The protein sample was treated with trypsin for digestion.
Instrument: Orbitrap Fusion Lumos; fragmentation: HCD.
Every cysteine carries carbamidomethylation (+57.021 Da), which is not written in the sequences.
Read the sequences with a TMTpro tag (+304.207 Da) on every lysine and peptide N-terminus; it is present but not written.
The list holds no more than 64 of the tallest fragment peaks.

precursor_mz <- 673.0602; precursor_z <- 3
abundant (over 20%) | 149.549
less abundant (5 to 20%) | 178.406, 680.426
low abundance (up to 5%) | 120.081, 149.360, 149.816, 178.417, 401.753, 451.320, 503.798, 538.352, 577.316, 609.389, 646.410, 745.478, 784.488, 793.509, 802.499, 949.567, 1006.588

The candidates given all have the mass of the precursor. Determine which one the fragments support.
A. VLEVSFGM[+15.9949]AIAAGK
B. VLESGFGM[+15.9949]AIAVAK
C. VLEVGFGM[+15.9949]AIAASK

(C)
In terms of matched b and y ions, the counts are 3 for A, 2 for B and 10 for C.

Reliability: 99%
Interpreted peaks: 680.43 y4, 802.50 b5, 609.39 y3, 538.35 y2, 745.48 b4, 646.41 b3, 1006.59 b7, 120.08 imm(F), 451.32 y1, 949.57 b6, 793.51 y5, 784.49 b5-H2O